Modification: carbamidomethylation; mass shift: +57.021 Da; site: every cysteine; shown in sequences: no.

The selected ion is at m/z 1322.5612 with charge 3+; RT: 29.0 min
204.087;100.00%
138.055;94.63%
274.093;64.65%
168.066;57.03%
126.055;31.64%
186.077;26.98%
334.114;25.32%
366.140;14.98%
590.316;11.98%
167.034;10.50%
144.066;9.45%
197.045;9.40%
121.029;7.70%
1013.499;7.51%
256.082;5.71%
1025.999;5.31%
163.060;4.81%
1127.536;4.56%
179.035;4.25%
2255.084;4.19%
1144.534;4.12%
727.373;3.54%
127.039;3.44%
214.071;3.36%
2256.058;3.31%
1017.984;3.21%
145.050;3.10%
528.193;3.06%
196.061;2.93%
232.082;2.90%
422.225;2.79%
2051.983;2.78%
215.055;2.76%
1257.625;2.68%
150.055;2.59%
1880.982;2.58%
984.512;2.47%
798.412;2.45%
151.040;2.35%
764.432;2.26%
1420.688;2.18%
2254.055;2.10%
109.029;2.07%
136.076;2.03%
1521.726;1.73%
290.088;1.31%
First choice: SSLNQTYICSVAHPASSTK, glycosylated (about 1915 Da of glycan, composition uncertain) (probable)
Peak assignments:
imm. Y 136.08
ox HexNAc fragment 138.06
ox HexNAc fragment 144.07
ox HexNAc-2H2O 168.07
ox HexNAc-H2O 186.08
ox HexNAc 204.09
ox HexHexNAc 366.14
y(4)+ 422.23
ox Hex2HexNAc 528.19
y(6)+ 590.32
y(7)+ 727.37
y(8)+ 798.41
y(10)+ 984.51
Y0++ 1026.00
y(11)+ 1144.53
y(12)+ 1257.63
y(13)+ 1420.69
y(14)+ 1521.73
Y1+ 2254.06

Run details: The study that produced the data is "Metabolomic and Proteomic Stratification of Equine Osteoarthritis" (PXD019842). Sample: Equus caballus. Experimental condition: material: synovial fluid; extract: native (no depletion). Digestion protease: trypsin. Analysis was carried out on Q Exactive.